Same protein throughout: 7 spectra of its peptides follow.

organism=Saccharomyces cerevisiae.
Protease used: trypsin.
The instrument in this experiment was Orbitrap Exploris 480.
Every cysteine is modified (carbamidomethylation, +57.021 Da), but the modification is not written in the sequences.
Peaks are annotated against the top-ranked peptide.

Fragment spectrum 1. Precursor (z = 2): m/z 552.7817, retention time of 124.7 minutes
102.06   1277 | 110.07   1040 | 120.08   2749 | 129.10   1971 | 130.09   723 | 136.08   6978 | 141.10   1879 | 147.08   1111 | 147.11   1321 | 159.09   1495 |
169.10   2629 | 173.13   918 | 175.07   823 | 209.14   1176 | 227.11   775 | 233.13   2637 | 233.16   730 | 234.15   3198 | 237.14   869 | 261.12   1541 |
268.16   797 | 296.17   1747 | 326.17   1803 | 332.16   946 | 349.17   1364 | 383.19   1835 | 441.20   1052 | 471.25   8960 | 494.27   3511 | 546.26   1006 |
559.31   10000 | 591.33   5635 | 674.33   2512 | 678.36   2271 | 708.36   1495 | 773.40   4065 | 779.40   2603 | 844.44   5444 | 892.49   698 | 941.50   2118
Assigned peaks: 147.11 -> y1, 234.15 -> y2, 349.17 -> y3, 559.31 -> y5, 674.33 -> y6, 773.40 -> y7, 844.44 -> y8, 941.50 -> y9, 471.25 -> y9 2+, 261.12 -> b2, 332.16 -> b3, 546.26 -> b5, 129.10 -> y1-H2O, 130.09 -> y1-NH3, 233.13 -> a2, 141.10 -> PA-CO internal, 169.10 -> PA internal, 268.16 -> PAV internal, 326.17 -> DPL internal, 383.19 -> PAVD internal, 441.20 -> DPLD internal, 136.08 -> Imm-Y
Proposed peptide: YPAVDPLDSK - 99%

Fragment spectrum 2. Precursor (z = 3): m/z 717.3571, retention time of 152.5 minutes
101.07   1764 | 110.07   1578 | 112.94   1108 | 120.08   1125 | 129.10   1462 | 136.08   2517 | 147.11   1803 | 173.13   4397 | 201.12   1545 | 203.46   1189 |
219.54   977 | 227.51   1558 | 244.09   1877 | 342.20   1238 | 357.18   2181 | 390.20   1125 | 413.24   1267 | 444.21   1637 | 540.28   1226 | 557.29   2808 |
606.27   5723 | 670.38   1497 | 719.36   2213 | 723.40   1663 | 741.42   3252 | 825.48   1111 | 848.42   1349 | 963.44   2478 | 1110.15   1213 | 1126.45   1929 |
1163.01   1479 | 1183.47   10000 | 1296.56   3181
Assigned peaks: 147.11 -> y1, 390.20 -> y3, 606.27 -> y5, 719.36 -> y6, 963.44 -> y8, 1126.45 -> y9, 1183.47 -> y10, 1296.56 -> y11, 201.12 -> b2, 444.21 -> b4, 557.29 -> b5, 670.38 -> b6, 741.42 -> b7, 129.10 -> y1-H2O, 540.28 -> b5-NH3, 723.40 -> b7-H2O, 173.13 -> a2, 244.09 -> QD internal, 342.20 -> DII internal, 357.18 -> LQD internal, 413.24 -> DIIA internal, 101.07 -> Imm-Q
Proposed peptide: SLQDIIAILGM[Dioxidation]DELSEQDK - 85%

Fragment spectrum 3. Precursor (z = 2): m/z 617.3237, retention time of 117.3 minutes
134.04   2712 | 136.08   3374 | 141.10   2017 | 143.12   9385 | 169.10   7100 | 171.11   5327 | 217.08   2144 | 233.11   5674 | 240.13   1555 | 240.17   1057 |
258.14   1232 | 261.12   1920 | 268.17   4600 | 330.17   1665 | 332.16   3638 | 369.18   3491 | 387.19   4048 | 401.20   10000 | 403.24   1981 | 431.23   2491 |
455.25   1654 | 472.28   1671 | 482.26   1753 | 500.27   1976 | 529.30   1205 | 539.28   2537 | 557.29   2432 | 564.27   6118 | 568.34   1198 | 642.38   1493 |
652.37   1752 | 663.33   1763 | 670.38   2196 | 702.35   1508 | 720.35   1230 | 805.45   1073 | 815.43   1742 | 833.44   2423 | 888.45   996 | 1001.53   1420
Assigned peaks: 134.04 -> y1, 233.11 -> y2, 401.20 -> y4, 564.27 -> y5, 171.11 -> b2, 258.14 -> b3, 387.19 -> b4, 500.27 -> b5, 557.29 -> b6, 670.38 -> b7, 833.44 -> b8, 1001.53 -> b10, 240.13 -> b3-H2O, 369.18 -> b4-H2O, 482.26 -> b5-H2O, 539.28 -> b6-H2O, 652.37 -> b7-H2O, 815.43 -> b8-H2O, 143.12 -> a2, 472.28 -> a5, 529.30 -> a6, 642.38 -> a7, 141.10 -> PA-CO internal, 169.10 -> PA internal, 217.08 -> SE internal, 261.12 -> YP internal, 268.17 -> PAV internal, 330.17 -> ISE internal, 332.16 -> YPA internal, 431.23 -> GIYP internal, 136.08 -> Imm-Y
Proposed peptide: GISELGIYPAVD - 99%

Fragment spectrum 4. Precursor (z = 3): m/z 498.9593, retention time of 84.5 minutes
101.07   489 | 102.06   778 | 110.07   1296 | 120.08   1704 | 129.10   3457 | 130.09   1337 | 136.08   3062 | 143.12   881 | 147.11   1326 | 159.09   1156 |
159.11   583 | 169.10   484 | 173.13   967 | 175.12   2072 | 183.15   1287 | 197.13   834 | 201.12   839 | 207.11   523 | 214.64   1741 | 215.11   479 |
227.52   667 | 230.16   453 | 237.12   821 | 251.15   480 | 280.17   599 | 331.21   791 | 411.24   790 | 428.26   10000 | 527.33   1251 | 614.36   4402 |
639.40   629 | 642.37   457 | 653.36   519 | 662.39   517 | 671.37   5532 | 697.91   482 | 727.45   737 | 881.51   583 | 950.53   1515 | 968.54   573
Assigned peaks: 175.12 -> y1, 331.21 -> y3, 428.26 -> y4, 214.64 -> y4 2+, 527.33 -> y5, 727.45 -> y7, 671.37 -> b7, 881.51 -> b9, 968.54 -> b10, 215.11 -> y2-NH3, 411.24 -> y4-NH3, 653.36 -> b7-H2O, 950.53 -> b10-H2O, 173.13 -> IS-CO internal, 197.13 -> VP internal, 201.12 -> IS internal
Proposed peptide: KVLDTGGPISVPVGR - 99%

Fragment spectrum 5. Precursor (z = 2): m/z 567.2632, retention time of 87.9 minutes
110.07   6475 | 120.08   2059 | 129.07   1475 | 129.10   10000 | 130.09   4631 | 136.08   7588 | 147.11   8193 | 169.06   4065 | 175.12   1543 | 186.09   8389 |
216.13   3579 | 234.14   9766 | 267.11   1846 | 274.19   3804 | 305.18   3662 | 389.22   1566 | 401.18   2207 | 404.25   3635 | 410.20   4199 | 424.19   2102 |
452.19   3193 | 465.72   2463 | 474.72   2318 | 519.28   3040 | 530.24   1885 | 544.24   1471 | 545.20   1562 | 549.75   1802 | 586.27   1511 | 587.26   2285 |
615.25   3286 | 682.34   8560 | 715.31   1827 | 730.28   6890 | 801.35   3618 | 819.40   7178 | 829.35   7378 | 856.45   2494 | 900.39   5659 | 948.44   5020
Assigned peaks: 147.11 -> y1, 234.14 -> y2, 305.18 -> y3, 404.25 -> y4, 519.28 -> y5, 682.34 -> y6, 819.40 -> y7, 410.20 -> y7 2+, 948.44 -> y8, 474.72 -> y8 2+, 186.09 -> b2, 452.19 -> b4, 615.25 -> b5, 730.28 -> b6, 829.35 -> b7, 900.39 -> b8, 129.10 -> y1-H2O, 130.09 -> y1-NH3, 216.13 -> y2-H2O, 465.72 -> y8-H2O 2+, 530.24 -> y9-NH3 2+, 169.06 -> b2-NH3, 424.19 -> a4, 801.35 -> a7, 267.11 -> EH internal, 545.20 -> EHYD internal, 110.07 -> Imm-H, 136.08 -> Imm-Y
Proposed peptide: GQEHYDVASK - 99%

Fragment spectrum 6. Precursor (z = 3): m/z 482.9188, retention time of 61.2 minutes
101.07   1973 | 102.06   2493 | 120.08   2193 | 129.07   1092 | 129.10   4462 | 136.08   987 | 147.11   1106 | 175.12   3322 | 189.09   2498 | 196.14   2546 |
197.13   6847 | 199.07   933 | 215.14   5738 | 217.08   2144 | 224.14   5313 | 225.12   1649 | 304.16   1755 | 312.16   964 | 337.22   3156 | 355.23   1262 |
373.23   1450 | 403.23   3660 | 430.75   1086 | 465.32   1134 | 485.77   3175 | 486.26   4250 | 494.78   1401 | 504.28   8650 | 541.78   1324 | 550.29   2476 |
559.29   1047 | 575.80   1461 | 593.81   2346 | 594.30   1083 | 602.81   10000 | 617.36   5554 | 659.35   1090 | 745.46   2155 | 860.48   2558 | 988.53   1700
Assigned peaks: 175.12 -> y1, 304.16 -> y2, 403.23 -> y3, 504.28 -> y4, 617.36 -> y5, 745.46 -> y6, 373.23 -> y6 2+, 860.48 -> y7, 430.75 -> y7 2+, 988.53 -> y8, 494.78 -> y8 2+, 559.29 -> y9 2+, 602.81 -> y10 2+, 659.35 -> y11 2+, 486.26 -> y4-H2O, 485.77 -> y8-H2O 2+, 550.29 -> y9-H2O 2+, 593.81 -> y10-H2O 2+, 594.30 -> y10-NH3 2+, 225.12 -> b2-H2O, 312.16 -> b3-H2O, 102.06 -> a1, 215.14 -> a2, 189.09 -> SE-CO internal, 199.07 -> SE-H2O internal, 217.08 -> SE internal, 101.07 -> Imm-Q
Proposed peptide: ELSEQDKLTVER - 99%

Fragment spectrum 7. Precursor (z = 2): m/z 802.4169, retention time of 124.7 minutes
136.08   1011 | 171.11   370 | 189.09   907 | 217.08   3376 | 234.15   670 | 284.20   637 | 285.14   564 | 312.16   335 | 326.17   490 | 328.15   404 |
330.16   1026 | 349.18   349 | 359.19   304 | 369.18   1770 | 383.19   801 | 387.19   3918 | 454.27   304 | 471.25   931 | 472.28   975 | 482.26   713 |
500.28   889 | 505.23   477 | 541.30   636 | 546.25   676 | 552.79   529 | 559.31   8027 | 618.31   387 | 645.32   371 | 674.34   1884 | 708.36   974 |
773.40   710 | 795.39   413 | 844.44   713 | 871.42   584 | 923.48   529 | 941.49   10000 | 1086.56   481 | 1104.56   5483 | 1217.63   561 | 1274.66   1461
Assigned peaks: 234.15 -> y2, 349.18 -> y3, 559.31 -> y5, 674.34 -> y6, 773.40 -> y7, 844.44 -> y8, 941.49 -> y9, 471.25 -> y9 2+, 1104.56 -> y10, 552.79 -> y10 2+, 1217.63 -> y11, 1274.66 -> y12, 217.08 -> b2, 330.16 -> b3, 387.19 -> b4, 500.28 -> b5, 541.30 -> y5-H2O, 923.48 -> y9-H2O, 1086.56 -> y10-H2O, 312.16 -> b3-H2O, 369.18 -> b4-H2O, 482.26 -> b5-H2O, 645.32 -> b6-H2O, 189.09 -> a2, 359.19 -> a4, 472.28 -> a5, 171.11 -> LG internal, 284.20 -> LGI internal, 326.17 -> DPL internal, 383.19 -> PAVD internal, 136.08 -> Imm-Y
Proposed peptide: SELGIYPAVDPLDSK - 99%

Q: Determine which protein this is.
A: ATP synthase subunit beta, mitochondrial (ATP2, P00830).

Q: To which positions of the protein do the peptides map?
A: KVLDTGGPISVPVGR (108-122), GISELGIYPAVD (371-382), SELGIYPAVDPLDSK (373-387), YPAVDPLDSK (378-387), GQEHYDVASK (397-406), SLQDIIAILGMDELSEQDK (416-434), ELSEQDKLTVER (428-439).

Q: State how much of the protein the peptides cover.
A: Out of 511 residues, 66; that is 13%.